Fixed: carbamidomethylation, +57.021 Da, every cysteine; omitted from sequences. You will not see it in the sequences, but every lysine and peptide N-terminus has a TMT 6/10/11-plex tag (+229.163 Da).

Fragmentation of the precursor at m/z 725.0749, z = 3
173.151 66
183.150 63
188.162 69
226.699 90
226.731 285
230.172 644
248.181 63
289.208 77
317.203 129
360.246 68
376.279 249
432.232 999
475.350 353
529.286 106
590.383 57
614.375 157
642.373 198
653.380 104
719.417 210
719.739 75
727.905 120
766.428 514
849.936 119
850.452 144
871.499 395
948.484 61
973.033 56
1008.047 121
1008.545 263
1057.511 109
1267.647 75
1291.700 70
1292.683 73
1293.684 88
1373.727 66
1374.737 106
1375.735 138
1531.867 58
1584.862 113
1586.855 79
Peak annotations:
m/z 376.279: y1 +K
m/z 475.350: y2 +V
m/z 590.383: y3 +D
m/z 719.417: y4 +E
m/z 948.484: y6 +ND
m/z 653.380: y7++ +K
m/z 1531.867: y9 +PE
m/z 766.428: y9++
m/z 871.499: y11++ +PI
m/z 317.203: b1 +S
m/z 432.232: b2 +D
m/z 529.286: b3 +P
m/z 642.373: b4 +I
m/z 727.905: b9++
m/z 849.936: b11++ +ED
m/z 850.452: b6-H2O
m/z 289.208: a1
m/z 614.375: a4
m/z 230.172: tag ion
First choice: SDPIPEKNDEDVK [99%]
Mods: only the fixed ones; Formula: C86[13C]12H160N19[15N]3O32; Monoisotopic mass: 2172.1883 Da; Explained intensity: 69%; Backbone bonds with an ion: 10 of 12; Stretches of unproven order: P5-E6, N8-D9

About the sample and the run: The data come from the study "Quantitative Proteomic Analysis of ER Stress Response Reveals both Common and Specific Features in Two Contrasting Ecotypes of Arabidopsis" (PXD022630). This one is from Arabidopsis thaliana. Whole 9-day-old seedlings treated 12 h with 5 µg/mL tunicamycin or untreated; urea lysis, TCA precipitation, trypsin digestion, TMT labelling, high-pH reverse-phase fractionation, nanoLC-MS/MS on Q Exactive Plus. Conditions of this sample: material: whole seedlings. Proteolysis was carried out with trypsin. The fragments were produced by HCD.